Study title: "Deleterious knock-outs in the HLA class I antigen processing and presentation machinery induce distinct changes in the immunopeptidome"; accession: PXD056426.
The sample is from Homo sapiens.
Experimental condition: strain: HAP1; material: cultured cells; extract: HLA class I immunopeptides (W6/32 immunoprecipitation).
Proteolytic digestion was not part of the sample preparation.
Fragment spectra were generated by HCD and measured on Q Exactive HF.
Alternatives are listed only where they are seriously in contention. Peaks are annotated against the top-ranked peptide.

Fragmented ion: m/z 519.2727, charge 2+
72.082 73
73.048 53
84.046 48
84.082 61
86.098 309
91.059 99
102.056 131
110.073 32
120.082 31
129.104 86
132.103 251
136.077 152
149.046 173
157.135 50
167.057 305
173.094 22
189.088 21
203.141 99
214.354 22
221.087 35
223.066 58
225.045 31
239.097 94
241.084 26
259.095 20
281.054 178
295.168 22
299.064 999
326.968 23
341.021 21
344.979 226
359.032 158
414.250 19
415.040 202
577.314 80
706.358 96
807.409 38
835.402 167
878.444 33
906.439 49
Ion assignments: {"y1": 132.103, "y2": 203.141, "b4": 414.250, "b5": 577.314, "b6": 706.358, "b7": 835.402, "b8": 906.439, "a7": 807.409, "a8": 878.444, "E-H2O immonium": 84.046, "L/I immonium": 86.098, "E immonium": 102.056, "Y immonium": 136.077}
Suggested sequence: RLSGYEEAL
How sure: high
Modified residues: none
Precursor mass error: +11.5 ppm
Bonds covered: 5 of 8
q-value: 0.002
Protein match: Cytoskeleton-associated protein 5 (CKAP5, Q14008)
Protein positions: 24-32
Species: Homo sapiens
Neutral mass: 1036.531 Da